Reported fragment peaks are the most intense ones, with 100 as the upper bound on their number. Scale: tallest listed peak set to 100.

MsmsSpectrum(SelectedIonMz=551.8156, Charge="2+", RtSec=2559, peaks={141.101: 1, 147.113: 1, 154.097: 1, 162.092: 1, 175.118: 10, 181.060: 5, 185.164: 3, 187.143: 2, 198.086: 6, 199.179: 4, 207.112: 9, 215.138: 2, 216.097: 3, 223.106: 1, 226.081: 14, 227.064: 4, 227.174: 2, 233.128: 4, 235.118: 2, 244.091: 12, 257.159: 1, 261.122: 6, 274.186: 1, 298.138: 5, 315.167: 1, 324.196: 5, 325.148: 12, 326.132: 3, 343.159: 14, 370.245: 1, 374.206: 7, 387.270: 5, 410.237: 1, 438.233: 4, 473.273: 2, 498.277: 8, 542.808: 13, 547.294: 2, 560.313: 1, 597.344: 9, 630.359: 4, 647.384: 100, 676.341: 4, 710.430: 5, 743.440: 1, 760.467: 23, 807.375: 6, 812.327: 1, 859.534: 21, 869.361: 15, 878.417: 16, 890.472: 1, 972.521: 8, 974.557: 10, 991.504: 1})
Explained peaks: [(175.118, "y1"), (274.186, "y2"), (387.270, "y3"), (647.384, "y5"), (324.196, "y5++"), (760.467, "y6"), (859.534, "y7"), (974.557, "y8"), (244.091, "b2"), (343.159, "b3"), (257.159, "y2-NH3"), (370.245, "y3-NH3"), (630.359, "y5-NH3"), (743.440, "y6-NH3"), (226.081, "b2-H2O"), (227.064, "b2-NH3"), (325.148, "b3-H2O"), (326.132, "b3-NH3"), (438.233, "b4-H2O"), (216.097, "a2"), (315.167, "a3"), (542.808, "precursor-H2O++"), (233.128, "internal-PY-CO"), (261.122, "internal-PY"), (374.206, "internal-LPY"), (473.273, "internal-VLPY")]
ID: QDVLPYLVR
Confidence in the match: 99%
Molecular formula: C51H83N13O14
Monoisotopic mass: 1101.6182 Da
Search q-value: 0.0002
Observed mass: 1101.617 Da
Order taken from the database: P5-Y6
Further peaks fit a co-eluting peptide: GSGGASYVDFLVSVHR, charge 3, m/z 550.95; its peaks: y4 498.277, y5 597.344, y6 710.430, y8 972.521

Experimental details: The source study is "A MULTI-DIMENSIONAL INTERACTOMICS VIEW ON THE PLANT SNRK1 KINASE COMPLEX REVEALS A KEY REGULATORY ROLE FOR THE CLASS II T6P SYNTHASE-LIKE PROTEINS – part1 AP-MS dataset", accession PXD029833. The specimen is from Arabidopsis thaliana. The proteins were cleaved with trypsin.